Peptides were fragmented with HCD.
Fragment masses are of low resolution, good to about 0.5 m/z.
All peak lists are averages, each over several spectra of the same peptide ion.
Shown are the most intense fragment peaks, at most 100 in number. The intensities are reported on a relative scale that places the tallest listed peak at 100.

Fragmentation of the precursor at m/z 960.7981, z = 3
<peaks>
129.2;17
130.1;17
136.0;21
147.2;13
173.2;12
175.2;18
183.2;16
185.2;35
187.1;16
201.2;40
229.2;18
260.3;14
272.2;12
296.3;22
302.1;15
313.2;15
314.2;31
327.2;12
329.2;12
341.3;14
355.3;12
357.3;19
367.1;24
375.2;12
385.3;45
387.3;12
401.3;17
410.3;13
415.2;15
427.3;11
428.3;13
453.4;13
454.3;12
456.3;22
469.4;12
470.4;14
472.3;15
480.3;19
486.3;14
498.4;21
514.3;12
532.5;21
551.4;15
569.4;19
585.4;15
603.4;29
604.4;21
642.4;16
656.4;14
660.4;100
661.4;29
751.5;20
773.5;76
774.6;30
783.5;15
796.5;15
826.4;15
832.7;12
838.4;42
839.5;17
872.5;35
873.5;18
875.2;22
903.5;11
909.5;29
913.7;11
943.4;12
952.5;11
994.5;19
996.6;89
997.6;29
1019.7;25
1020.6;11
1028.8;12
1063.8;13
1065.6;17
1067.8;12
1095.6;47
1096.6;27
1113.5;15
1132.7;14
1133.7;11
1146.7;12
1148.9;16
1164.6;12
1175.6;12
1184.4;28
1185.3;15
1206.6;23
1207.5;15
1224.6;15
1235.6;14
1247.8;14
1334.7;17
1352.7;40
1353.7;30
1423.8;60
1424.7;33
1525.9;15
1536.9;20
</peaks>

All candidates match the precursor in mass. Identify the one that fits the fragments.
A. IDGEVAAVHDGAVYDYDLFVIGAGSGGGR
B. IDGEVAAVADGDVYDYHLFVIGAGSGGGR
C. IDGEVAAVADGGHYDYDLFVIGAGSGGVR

IDGEVAAVADGGHYDYDLFVIGAGSGGVR, option C.

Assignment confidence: 99%
Marked peaks: imm Y 136.0 | y1 175.2 | a2 201.2 | b2 229.2 | a4 or y9++ 387.3 | b4 415.2 | a5 486.3 | b5 514.3 | y6 532.5 | b6 585.4 | y7 603.4 | y8-H2O 642.4 | b7 656.4 | y8 660.4 | y8 M+1 661.4 | y9 773.5 | y9 M+1 774.6 | y10 872.5 | y10 M+1 873.5 | b17++ 875.2 | y17++ 913.7 | y11 1019.7 | y11 M+1 1020.6 | y21++ 1063.8 | y12 1132.7 | y12 M+1 1133.7 | y23++ 1148.9 | y24++ 1184.4 | y13 1247.8 | y15 1525.9